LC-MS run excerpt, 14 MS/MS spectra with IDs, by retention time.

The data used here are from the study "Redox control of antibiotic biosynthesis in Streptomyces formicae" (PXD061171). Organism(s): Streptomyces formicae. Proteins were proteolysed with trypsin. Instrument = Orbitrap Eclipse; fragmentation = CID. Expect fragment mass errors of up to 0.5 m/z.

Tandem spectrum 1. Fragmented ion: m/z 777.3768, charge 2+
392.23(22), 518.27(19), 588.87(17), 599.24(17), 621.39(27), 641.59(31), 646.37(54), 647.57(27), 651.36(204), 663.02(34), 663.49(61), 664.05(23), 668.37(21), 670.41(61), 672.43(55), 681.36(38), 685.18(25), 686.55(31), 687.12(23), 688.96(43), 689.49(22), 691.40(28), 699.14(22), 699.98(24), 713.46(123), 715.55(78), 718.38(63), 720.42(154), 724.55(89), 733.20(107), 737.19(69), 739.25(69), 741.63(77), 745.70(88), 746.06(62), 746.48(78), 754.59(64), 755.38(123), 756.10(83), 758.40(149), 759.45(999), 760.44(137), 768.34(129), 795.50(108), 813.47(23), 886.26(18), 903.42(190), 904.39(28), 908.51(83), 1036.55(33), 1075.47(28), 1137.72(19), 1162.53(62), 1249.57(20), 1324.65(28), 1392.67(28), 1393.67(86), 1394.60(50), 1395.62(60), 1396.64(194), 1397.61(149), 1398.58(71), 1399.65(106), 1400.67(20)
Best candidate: [TMTpro]-SSGDQEQTGGAGR, highly likely
Backbone bonds with an ion: 5 of 12 | Taxon: Streptomyces formicae | Residues whose order the peaks leave open: G3-D4, Q5-E6, T8-R13
Explained peaks: 392.23: b1+; 646.37: y7+; 647.57: y7+ isotope; 651.36: b4+; 758.40: y8-NH3+; 768.34: parent-H2O++; 903.42: y9+; 904.39: y9+ isotope; 908.51: b6+; 1036.55: b7+; 1075.47: y11+; 1162.53: y12+

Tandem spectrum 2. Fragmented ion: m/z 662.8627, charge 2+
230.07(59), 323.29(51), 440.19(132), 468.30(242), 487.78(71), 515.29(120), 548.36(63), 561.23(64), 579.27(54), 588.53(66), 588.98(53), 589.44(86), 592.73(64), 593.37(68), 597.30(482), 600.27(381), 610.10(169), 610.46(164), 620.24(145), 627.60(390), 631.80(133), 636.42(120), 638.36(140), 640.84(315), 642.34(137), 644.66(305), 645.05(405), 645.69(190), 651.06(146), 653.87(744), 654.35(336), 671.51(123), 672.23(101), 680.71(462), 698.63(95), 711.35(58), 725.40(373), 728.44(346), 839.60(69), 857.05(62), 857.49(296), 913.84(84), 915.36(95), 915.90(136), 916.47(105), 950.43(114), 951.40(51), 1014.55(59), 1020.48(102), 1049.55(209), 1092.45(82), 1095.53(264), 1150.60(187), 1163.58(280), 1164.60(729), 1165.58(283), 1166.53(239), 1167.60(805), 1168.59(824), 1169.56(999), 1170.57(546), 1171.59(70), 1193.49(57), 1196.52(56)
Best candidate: [TMTpro]-YEQPGAVTR, almost certain
Backbone bonds with an ion: 6 of 8 | Taxon: Streptomyces formicae | Residues whose order the peaks leave open: P4-A6
Explained peaks: 440.19: a1+; 468.30: b1+; 579.27: b2-H2O+; 597.30: b2+; 600.27: y6+; 653.87: parent-H2O++; 711.35: y7-NH3+; 725.40: b3+; 728.44: y7+; 857.49: y8+; 950.43: b6+; 951.40: b6+ isotope; 1049.55: b7+; 1150.60: b8+

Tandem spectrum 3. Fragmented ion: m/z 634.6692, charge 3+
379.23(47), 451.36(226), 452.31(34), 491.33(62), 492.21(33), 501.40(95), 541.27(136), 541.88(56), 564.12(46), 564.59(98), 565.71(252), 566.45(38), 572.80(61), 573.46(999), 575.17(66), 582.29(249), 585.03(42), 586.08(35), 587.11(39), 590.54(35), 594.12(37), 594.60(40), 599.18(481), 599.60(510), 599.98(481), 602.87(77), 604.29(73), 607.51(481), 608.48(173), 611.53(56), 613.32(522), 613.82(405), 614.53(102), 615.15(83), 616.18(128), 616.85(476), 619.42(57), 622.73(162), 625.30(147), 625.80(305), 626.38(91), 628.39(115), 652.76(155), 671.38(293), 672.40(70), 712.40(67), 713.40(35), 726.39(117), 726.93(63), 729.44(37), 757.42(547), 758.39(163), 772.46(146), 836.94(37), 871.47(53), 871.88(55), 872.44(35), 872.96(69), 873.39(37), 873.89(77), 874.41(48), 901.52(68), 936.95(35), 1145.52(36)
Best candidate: [TMTpro]-SVHEPM[Oxidation]ETGYK[TMTpro], almost certain
Backbone bonds with an ion: 7 of 10 | Taxon: Streptomyces formicae | Residues whose order the peaks leave open: S1-V2, P5-M6, G9-Y10
Explained peaks: 379.23: b4++; 451.36: y1+; 452.31: y1+ isotope; 491.33: b2+; 501.40: b6++; 565.71: b7++; 573.46: y7++; 607.51: b8-H2O++; 616.18: b8++; 628.39: b3+; 671.38: y3+; 672.40: y3+ isotope; 726.39: b10++; 729.44: a4+; 757.42: b4+; 758.39: b4+ isotope; 772.46: y4+; 901.52: y5+; 1145.52: y7+

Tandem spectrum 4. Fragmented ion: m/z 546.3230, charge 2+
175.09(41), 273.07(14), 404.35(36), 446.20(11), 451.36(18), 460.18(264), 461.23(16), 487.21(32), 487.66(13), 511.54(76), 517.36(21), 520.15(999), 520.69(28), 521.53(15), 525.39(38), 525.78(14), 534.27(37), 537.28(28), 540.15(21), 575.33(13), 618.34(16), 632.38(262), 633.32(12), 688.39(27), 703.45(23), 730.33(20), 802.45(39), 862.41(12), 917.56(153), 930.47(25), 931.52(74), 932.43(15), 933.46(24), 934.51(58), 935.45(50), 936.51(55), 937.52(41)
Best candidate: [TMTpro]-VLDAVDR, almost certain
Backbone bonds with an ion: 6 of 6 | Residues whose order the peaks leave open: none
Explained peaks: 175.09: y1+; 404.35: b1+; 460.18: y4+; 461.23: y4+ isotope; 517.36: b2+; 537.28: parent-H2O++; 632.38: b3+; 633.32: b3+ isotope; 688.39: y6+; 703.45: b4+; 802.45: b5+; 917.56: b6+

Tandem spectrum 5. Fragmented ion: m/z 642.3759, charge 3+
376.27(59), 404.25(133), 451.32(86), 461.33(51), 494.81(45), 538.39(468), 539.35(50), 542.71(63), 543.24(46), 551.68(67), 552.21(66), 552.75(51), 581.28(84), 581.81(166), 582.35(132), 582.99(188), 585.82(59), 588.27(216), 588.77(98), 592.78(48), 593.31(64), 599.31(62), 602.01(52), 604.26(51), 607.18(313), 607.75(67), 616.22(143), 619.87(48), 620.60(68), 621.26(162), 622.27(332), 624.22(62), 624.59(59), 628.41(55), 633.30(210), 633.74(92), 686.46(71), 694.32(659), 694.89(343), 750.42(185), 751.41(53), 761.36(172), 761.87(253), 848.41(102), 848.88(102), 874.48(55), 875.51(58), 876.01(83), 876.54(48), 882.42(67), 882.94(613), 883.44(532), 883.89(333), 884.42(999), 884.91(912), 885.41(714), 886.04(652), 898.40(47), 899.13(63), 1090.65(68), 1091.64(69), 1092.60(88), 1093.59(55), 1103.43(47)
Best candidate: [TMTpro]-VGPSLFNRPDSK[TMTpro], highly likely
Backbone bonds with an ion: 5 of 11 | Taxon: Streptomyces formicae | Residues whose order the peaks leave open: P3-R8, P9-D10
Explained peaks: 404.25: b1+; 451.32: y1+; 461.33: b2+; 538.39: y2+; 539.35: y2+ isotope; 588.27: b8++; 694.32: b10++; 750.42: y4+; 751.41: y4+ isotope; 761.87: y11++

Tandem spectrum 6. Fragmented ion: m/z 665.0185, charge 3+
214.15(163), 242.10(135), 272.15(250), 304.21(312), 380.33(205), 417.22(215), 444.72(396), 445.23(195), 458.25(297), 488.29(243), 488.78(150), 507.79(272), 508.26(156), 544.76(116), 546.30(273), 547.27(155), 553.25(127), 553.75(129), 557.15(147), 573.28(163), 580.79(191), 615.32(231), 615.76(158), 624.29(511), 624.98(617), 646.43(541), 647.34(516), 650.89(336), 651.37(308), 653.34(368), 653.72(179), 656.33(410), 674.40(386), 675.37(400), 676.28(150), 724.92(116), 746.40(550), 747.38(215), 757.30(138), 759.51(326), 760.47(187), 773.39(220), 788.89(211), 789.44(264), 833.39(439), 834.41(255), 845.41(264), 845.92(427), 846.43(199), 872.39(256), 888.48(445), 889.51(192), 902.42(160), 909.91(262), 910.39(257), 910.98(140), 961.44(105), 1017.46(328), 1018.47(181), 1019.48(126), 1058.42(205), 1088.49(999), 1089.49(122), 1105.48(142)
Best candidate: [TMTpro]-EIVLESGQSAEEIER, almost certain
Backbone bonds with an ion: 11 of 14 | Taxon: Streptomyces formicae | Residues whose order the peaks leave open: E1-V3, S6-G7
Explained peaks: 304.21: y2+; 417.22: y3+; 507.79: b7-H2O++; 546.30: y4+; 553.75: y10++; 580.79: b8++; 615.32: b9-H2O++; 624.29: b9++; 646.43: b3+; 650.89: b10-H2O++; 674.40: y12++; 675.37: y5+; 676.28: y5+ isotope; 746.40: y6+; 747.38: y6+ isotope; 759.51: b4+; 760.47: b4+ isotope; 788.89: b12++; 833.39: y7+; 834.41: y7+ isotope; 845.92: b13++; 888.48: b5+; 889.51: b5+ isotope; 909.91: b14++; 961.44: y8+; 1105.48: y10+

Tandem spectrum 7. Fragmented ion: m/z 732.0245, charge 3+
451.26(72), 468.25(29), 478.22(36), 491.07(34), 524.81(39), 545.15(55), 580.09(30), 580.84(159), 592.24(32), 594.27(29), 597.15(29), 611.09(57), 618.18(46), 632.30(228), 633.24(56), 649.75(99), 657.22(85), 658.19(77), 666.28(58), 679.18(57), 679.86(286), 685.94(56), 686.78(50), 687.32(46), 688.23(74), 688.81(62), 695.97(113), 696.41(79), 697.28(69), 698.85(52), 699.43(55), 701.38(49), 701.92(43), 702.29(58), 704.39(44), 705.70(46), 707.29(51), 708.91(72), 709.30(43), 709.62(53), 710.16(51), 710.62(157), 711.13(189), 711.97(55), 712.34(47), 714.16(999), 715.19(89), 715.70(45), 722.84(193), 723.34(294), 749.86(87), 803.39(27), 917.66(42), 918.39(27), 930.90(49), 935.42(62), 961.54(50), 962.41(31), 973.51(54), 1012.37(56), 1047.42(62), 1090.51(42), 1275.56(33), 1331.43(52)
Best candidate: [TMTpro]-DTDAVELVEDTSHGM[Oxidation]VR, highly likely
Backbone bonds with an ion: 7 of 16 | Taxon: Streptomyces formicae | Residues whose order the peaks leave open: D1-A4, V5-E6, L7-V8, S12-H13, G14-R17
Explained peaks: 478.22: y4+; 702.29: y6+; 707.29: b4+; 803.39: y7+; 918.39: y8+; 935.42: b6+; 1047.42: y9+

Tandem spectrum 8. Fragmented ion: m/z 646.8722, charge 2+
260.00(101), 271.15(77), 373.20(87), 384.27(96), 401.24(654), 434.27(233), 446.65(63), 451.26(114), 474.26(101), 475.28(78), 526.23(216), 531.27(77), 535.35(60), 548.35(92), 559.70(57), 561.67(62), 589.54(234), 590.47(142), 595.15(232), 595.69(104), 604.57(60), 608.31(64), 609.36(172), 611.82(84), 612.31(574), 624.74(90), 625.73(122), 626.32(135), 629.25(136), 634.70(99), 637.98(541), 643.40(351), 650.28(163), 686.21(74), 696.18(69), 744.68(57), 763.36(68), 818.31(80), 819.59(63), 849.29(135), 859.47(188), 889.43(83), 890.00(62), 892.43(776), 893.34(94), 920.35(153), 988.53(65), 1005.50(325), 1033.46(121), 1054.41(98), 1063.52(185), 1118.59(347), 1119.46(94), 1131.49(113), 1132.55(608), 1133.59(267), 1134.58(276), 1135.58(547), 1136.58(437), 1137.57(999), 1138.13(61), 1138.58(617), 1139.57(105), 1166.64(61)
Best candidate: [TMTpro]-ETDLELLR, almost certain
Backbone bonds with an ion: 7 of 7 | Taxon: Streptomyces formicae | Residues whose order the peaks leave open: none
Explained peaks: 271.15: y2-NH3+; 384.27: y3-NH3+; 401.24: y3+; 434.27: b1+; 535.35: b2+; 626.32: y5-NH3+; 637.98: parent-H2O++; 643.40: y5+; 650.28: b3+; 763.36: b4+; 859.47: y7+; 892.43: b5+; 893.34: b5+ isotope; 988.53: b6-NH3+; 1005.50: b6+; 1118.59: b7+; 1119.46: b7+ isotope

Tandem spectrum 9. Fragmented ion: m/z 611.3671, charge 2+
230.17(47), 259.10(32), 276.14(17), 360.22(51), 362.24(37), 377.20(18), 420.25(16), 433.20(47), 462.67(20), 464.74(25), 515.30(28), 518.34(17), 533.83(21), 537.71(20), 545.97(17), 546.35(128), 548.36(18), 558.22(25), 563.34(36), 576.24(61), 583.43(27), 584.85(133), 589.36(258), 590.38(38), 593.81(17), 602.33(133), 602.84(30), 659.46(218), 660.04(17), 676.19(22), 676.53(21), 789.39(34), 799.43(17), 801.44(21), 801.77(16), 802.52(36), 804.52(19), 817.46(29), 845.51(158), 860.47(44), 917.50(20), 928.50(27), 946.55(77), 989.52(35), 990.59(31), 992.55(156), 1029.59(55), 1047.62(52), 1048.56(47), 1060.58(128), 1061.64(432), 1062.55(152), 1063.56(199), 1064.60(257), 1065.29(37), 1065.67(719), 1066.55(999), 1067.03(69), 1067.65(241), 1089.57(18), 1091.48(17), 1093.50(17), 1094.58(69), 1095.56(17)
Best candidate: [TMTpro]-GALLWTTR, almost certain
Backbone bonds with an ion: 7 of 7 | Taxon: Streptomyces formicae | Residues whose order the peaks leave open: none
Explained peaks: 259.10: y2-NH3+; 276.14: y2+; 360.22: y3-NH3+; 362.24: b1+; 377.20: y3+; 433.20: b2+; 518.34: a3+; 546.35: b3+; 563.34: y4+; 602.33: parent-H2O++; 659.46: b4+; 789.39: y6+; 845.51: b5+; 860.47: y7+; 928.50: b6-H2O+; 946.55: b6+; 1029.59: b7-H2O+; 1047.62: b7+

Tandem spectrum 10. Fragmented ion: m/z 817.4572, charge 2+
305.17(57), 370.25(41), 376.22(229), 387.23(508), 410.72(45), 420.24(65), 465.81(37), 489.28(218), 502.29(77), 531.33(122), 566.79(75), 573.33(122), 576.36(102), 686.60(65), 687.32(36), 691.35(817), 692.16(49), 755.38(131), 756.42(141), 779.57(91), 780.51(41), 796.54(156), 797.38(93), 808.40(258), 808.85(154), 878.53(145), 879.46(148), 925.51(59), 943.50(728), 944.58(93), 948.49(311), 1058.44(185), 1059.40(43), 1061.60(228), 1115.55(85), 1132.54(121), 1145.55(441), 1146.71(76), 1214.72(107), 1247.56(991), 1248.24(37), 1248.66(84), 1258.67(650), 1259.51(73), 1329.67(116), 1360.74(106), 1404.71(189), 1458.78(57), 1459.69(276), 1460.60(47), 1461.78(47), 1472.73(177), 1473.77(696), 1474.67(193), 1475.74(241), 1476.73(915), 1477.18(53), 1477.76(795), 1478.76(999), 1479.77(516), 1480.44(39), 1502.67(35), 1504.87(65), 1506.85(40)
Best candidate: [TMTpro]-ALSDEQIADLVR, almost certain
Backbone bonds with an ion: 10 of 11 | Taxon: Streptomyces formicae | Residues whose order the peaks leave open: E5-Q6
Explained peaks: 370.25: y3-NH3+; 376.22: b1+; 387.23: y3+; 489.28: b2+; 502.29: y4+; 573.33: y5+; 576.36: b3+; 691.35: b4+; 692.16: b4+ isotope; 808.40: parent-H2O++; 925.51: y8-H2O+; 943.50: y8+; 944.58: y8+ isotope; 948.49: b6+; 1058.44: y9+; 1059.40: y9+ isotope; 1061.60: b7+; 1115.55: b8-NH3+; 1132.54: b8+; 1145.55: y10+; 1146.71: y10+ isotope; 1247.56: b9+; 1258.67: y11+; 1259.51: y11+ isotope; 1360.74: b10+; 1459.69: b11+; 1460.60: b11+ isotope

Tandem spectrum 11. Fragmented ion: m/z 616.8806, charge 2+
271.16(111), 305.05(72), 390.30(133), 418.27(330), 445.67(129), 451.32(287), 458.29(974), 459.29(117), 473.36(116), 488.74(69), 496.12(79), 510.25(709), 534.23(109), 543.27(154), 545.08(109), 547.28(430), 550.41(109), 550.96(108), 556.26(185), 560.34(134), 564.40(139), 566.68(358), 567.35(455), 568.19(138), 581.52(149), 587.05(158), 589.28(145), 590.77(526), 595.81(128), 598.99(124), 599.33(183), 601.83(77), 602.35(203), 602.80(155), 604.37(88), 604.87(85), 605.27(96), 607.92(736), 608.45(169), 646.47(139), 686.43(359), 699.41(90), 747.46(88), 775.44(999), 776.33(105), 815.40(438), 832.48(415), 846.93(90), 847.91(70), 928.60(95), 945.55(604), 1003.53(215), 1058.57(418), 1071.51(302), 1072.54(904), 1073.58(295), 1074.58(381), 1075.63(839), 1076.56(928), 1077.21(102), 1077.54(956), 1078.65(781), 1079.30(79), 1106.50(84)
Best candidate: [TMTpro]-LEVEGLLR, almost certain
Backbone bonds with an ion: 7 of 7 | Taxon: Streptomyces formicae | Residues whose order the peaks leave open: none
Explained peaks: 271.16: y2-NH3+; 390.30: a1+; 418.27: b1+; 458.29: y4+; 459.29: y4+ isotope; 547.28: b2+; 607.92: parent-H2O++; 646.47: b3+; 686.43: y6+; 747.46: a4+; 775.44: b4+; 776.33: b4+ isotope; 815.40: y7+; 832.48: b5+; 945.55: b6+; 1058.57: b7+

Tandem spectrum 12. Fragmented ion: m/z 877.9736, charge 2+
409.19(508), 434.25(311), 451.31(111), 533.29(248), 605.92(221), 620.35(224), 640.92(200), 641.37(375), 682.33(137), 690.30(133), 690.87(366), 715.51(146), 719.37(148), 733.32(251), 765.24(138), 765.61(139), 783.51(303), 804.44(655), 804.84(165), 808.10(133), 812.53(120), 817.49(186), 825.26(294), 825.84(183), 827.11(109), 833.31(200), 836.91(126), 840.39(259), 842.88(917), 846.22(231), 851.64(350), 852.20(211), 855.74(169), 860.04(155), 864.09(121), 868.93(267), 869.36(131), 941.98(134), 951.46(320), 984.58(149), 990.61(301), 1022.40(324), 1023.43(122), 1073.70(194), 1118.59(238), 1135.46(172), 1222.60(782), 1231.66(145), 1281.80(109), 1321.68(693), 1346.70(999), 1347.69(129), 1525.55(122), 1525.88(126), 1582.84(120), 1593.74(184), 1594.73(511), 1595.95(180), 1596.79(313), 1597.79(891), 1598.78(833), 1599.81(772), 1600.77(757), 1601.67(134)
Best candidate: [TMTpro]-EVSIAWQIDAYR, almost certain
Backbone bonds with an ion: 9 of 11 | Residues whose order the peaks leave open: A10-R12
Explained peaks: 409.19: y3+; 434.25: b1+; 533.29: b2+; 620.35: b3+; 715.51: b4-H2O+; 733.32: b4+; 765.24: y6+; 804.44: b5+; 868.93: parent-H2O++; 951.46: y7+; 990.61: b6+; 1022.40: y8+; 1023.43: y8+ isotope; 1118.59: b7+; 1135.46: y9+; 1222.60: y10+; 1231.66: b8+; 1321.68: y11+; 1346.70: b9+; 1347.69: b9+ isotope

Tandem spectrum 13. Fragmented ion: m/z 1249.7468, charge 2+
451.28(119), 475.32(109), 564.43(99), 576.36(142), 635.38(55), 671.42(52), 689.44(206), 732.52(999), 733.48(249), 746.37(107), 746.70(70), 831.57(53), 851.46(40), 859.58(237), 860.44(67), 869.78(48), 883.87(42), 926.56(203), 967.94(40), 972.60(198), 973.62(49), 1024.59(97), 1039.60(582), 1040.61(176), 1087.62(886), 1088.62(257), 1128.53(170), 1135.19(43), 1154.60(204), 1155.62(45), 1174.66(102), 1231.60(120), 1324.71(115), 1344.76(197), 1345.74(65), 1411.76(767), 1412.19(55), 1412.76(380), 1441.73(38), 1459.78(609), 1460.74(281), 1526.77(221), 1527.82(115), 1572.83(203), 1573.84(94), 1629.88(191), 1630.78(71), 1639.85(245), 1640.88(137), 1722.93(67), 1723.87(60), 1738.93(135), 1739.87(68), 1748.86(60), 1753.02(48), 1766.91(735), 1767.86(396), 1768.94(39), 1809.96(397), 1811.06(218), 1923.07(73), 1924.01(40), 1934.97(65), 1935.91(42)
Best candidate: [TMTpro]-GITIGILDSGIDLGHPALK[TMTpro], almost certain
Backbone bonds with an ion: 17 of 18 | Taxon: Streptomyces formicae | Residues whose order the peaks leave open: G1-I2
Explained peaks: 451.28: y1+; 475.32: b2+; 564.43: y2+; 576.36: b3+; 635.38: y3+; 671.42: b4-H2O+; 689.44: b4+; 732.52: y4+; 733.48: y4+ isotope; 746.37: b5+; 831.57: a6+; 851.46: y5-H2O+; 859.58: b6+; 860.44: b6+ isotope; 926.56: y6+; 972.60: b7+; 973.62: b7+ isotope; 1024.59: b18++; 1039.60: y7+; 1040.61: y7+ isotope; 1087.62: b8+; 1088.62: b8+ isotope; 1154.60: y8+; 1155.62: y8+ isotope; 1174.66: b9+; 1231.60: b10+; 1324.71: y10+; 1344.76: b11+; 1345.74: b11+ isotope; 1411.76: y11+; 1441.73: b12-H2O+; 1459.78: b12+; 1460.74: b12+ isotope; 1526.77: y12+; 1527.82: y12+ isotope; 1572.83: b13+; 1573.84: b13+ isotope; 1629.88: b14+; 1630.78: b14+ isotope; 1639.85: y13+; 1640.88: y13+ isotope; 1738.93: a15+; 1748.86: b15-H2O+; 1753.02: y14+; 1766.91: b15+; 1767.86: b15+ isotope; 1809.96: y15+; 1811.06: y15+ isotope; 1923.07: y16+; 1924.01: y16+ isotope; 1934.97: b17+; 1935.91: b17+ isotope

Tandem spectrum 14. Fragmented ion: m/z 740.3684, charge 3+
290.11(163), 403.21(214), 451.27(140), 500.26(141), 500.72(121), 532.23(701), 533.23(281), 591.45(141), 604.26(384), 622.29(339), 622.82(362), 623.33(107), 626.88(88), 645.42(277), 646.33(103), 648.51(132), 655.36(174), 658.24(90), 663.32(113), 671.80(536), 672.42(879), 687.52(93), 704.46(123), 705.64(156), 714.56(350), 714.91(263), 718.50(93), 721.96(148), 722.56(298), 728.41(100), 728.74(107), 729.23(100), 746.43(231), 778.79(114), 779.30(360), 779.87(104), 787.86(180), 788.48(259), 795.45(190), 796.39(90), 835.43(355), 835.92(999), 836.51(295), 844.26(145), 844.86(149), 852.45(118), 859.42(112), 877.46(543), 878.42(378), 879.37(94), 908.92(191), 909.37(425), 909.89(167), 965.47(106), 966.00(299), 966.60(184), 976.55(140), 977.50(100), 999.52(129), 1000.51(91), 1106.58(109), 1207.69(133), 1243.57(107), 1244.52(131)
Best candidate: [TMTpro]-TGQGFGFDEVMTLELDR, almost certain
Backbone bonds with an ion: 12 of 16 | Taxon: Streptomyces formicae | Residues whose order the peaks leave open: T1-Q3, D8-E9, D16-R17
Explained peaks: 290.11: y2+; 403.21: y3+; 532.23: y4+; 533.23: y4+ isotope; 591.45: b3+; 622.29: b9++; 645.42: y5+; 646.33: y5+ isotope; 648.51: b4+; 671.80: b10++; 728.41: y6-H2O+ or b11-H2O++; 746.43: y6+; 787.86: b12++; 795.45: b5+; 796.39: b5+ isotope; 835.43: b13-H2O++ or b6-NH3+; 852.45: b6+; 859.42: y7-H2O+; 877.46: y7+; 878.42: y7+ isotope; 909.37: b14++; 965.47: b15++; 976.55: y8+; 977.50: y8+ isotope; 999.52: b7+; 1000.51: b7+ isotope; 1243.57: b9+